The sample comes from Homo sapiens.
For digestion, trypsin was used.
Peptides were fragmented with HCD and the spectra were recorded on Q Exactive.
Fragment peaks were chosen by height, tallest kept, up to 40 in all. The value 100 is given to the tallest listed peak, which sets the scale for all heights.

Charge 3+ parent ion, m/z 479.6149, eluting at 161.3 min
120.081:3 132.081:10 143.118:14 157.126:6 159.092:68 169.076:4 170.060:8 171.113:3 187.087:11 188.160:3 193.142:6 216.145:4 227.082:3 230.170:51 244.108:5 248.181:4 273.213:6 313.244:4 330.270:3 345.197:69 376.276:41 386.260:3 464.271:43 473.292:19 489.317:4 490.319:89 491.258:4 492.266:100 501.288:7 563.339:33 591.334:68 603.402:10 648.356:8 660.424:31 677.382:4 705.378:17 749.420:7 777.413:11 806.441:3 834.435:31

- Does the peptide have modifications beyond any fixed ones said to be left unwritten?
  Yes. On the peptide: a TMT 6/10/11-plex tag on the N-terminus and a TMT 6/10/11-plex tag on K8.

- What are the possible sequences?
  [+229.1629]-DFVWGLNK[+229.1629]
Estimated confidence: confident, 99%

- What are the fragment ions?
  120.081 [immonium F] | 143.118 [GL-CO internal] | 159.092 [immonium W] | 171.113 [GL internal] | 230.170 [intact tag] | 244.108 [WG internal] | 345.197 [b1] | 376.276 [y1] | 464.271 [a2] | 473.292 [y6++] | 490.319 [y2] | 492.266 [b2] | 563.339 [a3] | 591.334 [b3] | 603.402 [y3] | 660.424 [y4] | 749.420 [a4] | 777.413 [b4] | 806.441 [a5] | 834.435 [b5]

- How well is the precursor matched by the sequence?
  The deviation from the calculated m/z of 479.6149 is 0.0 ppm.

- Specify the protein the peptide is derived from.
  Protein kinase C delta type (PRKCD, Q05655), residues 177 to 184.

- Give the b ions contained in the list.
  b1, b2, b3, b4 and b5.

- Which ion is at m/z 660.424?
  The peak at m/z 660.424 is assigned to y4, which represents the last 4 residues (GLNK), charge 1+.